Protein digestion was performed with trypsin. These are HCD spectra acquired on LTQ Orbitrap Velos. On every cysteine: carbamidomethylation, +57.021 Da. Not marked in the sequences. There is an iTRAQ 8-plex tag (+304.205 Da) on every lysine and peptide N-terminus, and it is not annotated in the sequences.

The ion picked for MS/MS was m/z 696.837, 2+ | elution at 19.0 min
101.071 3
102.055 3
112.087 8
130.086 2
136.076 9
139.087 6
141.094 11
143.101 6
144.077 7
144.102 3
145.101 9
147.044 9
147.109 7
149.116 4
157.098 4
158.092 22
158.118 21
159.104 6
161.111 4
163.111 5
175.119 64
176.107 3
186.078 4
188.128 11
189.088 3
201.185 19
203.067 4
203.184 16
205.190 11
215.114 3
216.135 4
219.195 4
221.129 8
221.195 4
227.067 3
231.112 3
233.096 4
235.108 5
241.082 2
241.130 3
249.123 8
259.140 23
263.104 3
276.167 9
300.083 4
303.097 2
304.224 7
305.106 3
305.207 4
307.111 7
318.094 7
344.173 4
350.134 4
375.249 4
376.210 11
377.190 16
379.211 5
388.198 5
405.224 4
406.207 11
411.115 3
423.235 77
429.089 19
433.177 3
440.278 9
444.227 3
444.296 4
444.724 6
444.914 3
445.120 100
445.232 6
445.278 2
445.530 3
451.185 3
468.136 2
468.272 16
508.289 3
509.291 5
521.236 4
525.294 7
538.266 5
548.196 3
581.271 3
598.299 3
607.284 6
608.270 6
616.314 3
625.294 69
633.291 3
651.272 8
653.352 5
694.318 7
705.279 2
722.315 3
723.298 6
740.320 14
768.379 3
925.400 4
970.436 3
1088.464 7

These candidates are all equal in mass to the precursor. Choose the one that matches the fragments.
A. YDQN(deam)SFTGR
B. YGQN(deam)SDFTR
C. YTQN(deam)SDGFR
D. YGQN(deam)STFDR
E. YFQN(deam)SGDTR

B.

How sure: 0.99
Identified fragments: [(101.071, "Imm-Q"), (112.087, "Imm-R-NH3"), (136.076, "Imm-Y"), (158.092, "y1-NH3"), (175.119, "y1"), (203.067, "internal-N(deam)S"), (221.129, "internal-FT-CO"), (231.112, "internal-FT-H2O"), (235.108, "internal-DF-CO"), (249.123, "internal-FT"), (259.140, "y2-NH3"), (263.104, "internal-DF"), (276.167, "y2"), (300.083, "internal-N(deam)SD-H2O"), (305.207, "tag ion"), (318.094, "internal-N(deam)SD"), (350.134, "internal-SDF"), (405.224, "y3-H2O"), (406.207, "y3-NH3"), (423.235, "y3"), (440.278, "a1"), (451.185, "internal-SDFT"), (468.272, "b1"), (521.236, "y4-NH3"), (525.294, "b2"), (538.266, "y4"), (607.284, "y5-H2O"), (608.270, "y5-NH3"), (625.294, "y5"), (653.352, "b3"), (722.315, "y6-H2O"), (723.298, "y6-NH3"), (740.320, "y6"), (768.379, "b4"), (925.400, "y8"), (970.436, "b6")]